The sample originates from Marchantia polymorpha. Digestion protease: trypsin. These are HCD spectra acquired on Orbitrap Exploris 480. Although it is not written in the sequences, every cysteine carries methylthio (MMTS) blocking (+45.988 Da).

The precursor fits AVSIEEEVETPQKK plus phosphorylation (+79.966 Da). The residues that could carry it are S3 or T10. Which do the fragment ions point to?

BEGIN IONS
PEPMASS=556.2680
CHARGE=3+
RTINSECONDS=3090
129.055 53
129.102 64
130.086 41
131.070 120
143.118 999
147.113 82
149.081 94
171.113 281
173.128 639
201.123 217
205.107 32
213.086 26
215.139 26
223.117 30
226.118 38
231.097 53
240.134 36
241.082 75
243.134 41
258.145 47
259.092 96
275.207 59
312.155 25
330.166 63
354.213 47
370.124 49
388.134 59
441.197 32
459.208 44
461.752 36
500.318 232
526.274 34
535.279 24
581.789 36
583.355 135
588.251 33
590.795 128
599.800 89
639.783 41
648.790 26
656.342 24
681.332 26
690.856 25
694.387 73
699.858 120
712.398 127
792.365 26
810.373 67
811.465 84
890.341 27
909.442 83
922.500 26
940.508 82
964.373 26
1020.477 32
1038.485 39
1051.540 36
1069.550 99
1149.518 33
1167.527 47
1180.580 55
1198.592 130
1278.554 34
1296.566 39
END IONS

The site of modification is T10; the peptide is AVSIEEEVET[Phospho]PQKK. Checked against y6 at 810.373, y7 at 909.442 and y9 at 1167.527: T10 fits, no fit for S3.

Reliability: 99%
Explained peaks:
y1 147.113
y2 275.207
y4 500.318
y5 681.332
y6 810.373
y7 909.442
y8 1038.485
y9 1167.527
y10 1296.566
y10++ 648.790
b2 171.113
b3 258.145
y1-H2O 129.102
y1-NH3 130.086
y5-H3PO4 583.355
y6-H3PO4 712.398
y6-H2O 792.365
y7-H3PO4 811.465
y8-H3PO4 940.508
y8-H2O 1020.477
y9-H3PO4 1069.550
y9-H2O 1149.518
y9-H3PO4++ 535.279
y10-H3PO4 1198.592
y10-H2O 1278.554
y10-H3PO4++ 599.800
y10-H2O++ 639.783
y11-H3PO4++ 656.342
y12-H3PO4++ 699.858
b3-H2O 240.134
a2 143.118
SI-CO internal 173.128
SI internal 201.123
IE-CO internal 215.139
PQ internal 226.118
EE-CO internal 231.097
EE-H2O internal 241.082
IE internal 243.134
EE internal 259.092
SIE-H2O internal 312.155
SIE internal 330.166
PQK internal 354.213
EEE-H2O internal 370.124
EEE internal 388.134
SIEE internal 459.208